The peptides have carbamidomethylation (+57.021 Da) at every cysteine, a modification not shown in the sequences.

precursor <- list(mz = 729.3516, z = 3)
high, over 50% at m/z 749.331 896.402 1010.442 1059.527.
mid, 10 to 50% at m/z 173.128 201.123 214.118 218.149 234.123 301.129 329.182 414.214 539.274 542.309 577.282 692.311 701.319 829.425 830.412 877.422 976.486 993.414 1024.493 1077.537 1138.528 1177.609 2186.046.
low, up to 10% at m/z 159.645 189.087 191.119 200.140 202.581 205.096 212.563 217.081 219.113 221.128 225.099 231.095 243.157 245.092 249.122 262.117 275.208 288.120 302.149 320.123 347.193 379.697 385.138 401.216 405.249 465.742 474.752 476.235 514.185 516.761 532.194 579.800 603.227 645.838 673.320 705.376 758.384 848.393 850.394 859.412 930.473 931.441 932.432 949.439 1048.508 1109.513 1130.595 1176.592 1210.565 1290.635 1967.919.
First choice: KLYHSEAFTVNFGDTEEAK
ID confidence: near certain, 99%
Lower-ranked matches: none
Molecular formula: C98H144N24O33
Monoisotopic mass: 2185.0328 Da
Error: +0.1 ppm
Intensity explained: 74%
Bond coverage: 14 of 18
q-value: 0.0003
Protein: Alpha-1-antitrypsin (SERPINA1, P01009)
Location: 160-178
Observed mass: 2185.033 Da
Residues the ladder does not order: K1-Y3, S5-E6, A18-K19
Marked peaks:
| m/z | ion |
|---|---|
| 218.149 | y2 |
| 347.193 | y3 |
| 476.235 | y4 |
| 577.282 | y5 |
| 692.311 | y6 |
| 749.331 | y7 |
| 896.402 | y8 |
| 1010.442 | y9 |
| 1109.513 | y10 |
| 1210.565 | y11 |
| 405.249 | b3 |
| 542.309 | b4 |
| 758.384 | b6 |
| 379.697 | b6²⁺ |
| 829.425 | b7 |
| 976.486 | b8 |
| 1077.537 | b9 |
| 539.274 | b9²⁺ |
| 1176.592 | b10 |
| 1290.635 | b11 |
| 645.838 | b11²⁺ |
| 200.140 | y2-H2O |
| 201.123 | y2-NH3 |
| 329.182 | y3-H2O |
| 993.414 | y9-NH3 |
| 1059.527 | b9-H2O |
| 579.800 | b10-H2O²⁺ |
| 2186.046 | parent |
| 189.087 | int. SE-CO |
| 191.119 | int. AF-CO |
| 205.096 | int. FG |
| 214.118 | int. VN |
| 217.081 | int. SE |
| 219.113 | int. AF |
| 221.128 | int. FT-CO |
| 225.099 | int. HS |
| 231.095 | int. TE |
| 234.123 | int. NF-CO |
| 249.122 | int. FT |
| 262.117 | int. NF |
| 288.120 | int. SEA |
| 301.129 | int. YH |
| 320.123 | int. FGD |
| 414.214 | int. LYH |

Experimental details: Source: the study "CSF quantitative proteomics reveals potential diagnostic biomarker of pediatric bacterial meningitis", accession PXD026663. The biological source of the sample is Homo sapiens. The protein sample was treated with trypsin for digestion. Mass spectrometer used: Q Exactive. Multiply charged fragments may be listed at their singly charged m/z, since the data were charge-deconvoluted.